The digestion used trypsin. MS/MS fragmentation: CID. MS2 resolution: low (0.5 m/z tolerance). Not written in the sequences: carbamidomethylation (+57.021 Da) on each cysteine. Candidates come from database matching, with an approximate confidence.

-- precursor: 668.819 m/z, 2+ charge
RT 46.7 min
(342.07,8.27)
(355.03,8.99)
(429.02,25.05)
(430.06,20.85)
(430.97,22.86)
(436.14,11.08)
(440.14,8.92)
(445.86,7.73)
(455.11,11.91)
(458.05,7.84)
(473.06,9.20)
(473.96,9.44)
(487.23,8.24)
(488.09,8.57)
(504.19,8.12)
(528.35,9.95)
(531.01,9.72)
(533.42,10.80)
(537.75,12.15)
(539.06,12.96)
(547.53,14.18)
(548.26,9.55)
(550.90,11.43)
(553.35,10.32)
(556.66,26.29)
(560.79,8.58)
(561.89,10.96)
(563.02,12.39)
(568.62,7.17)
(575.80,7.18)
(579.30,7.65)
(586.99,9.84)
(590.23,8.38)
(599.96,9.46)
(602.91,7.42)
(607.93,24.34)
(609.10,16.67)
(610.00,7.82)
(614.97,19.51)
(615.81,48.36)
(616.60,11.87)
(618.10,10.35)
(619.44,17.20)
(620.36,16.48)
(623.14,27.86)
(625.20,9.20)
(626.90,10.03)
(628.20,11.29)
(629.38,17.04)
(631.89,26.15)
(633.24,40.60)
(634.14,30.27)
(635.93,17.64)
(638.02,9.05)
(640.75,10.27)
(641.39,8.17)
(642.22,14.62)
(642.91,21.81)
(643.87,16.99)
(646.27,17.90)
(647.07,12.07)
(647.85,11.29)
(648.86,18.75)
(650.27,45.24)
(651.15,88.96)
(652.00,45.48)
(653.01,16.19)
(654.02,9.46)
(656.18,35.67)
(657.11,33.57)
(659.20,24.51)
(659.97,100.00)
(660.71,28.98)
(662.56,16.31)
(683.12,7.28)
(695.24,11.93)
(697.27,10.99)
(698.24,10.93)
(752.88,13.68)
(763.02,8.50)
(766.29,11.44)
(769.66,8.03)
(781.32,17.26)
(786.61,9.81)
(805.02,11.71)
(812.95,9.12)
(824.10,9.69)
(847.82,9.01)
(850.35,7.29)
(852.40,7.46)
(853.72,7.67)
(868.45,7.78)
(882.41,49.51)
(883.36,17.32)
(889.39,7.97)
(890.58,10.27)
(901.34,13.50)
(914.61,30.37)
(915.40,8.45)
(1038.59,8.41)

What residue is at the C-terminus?
R, that is, arginine.

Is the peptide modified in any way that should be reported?
No, there is none to report.

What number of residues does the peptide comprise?
It contains 12 residues.

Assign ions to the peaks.
436.14 y3
455.11 b5
650.27 y5
659.97 parent-H2O 2+
781.32 y6
882.41 y7
901.34 b9
1038.59 y9

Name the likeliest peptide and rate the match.
1. SPNGVTMVDFNR - 99%

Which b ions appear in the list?
b5 and b9.

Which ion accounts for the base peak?
m/z 659.97 is parent-H2O 2+: the whole peptide after loss of water.

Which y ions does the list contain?
y3, y5, y6, y7 and y9.

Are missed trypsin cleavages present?
There are none.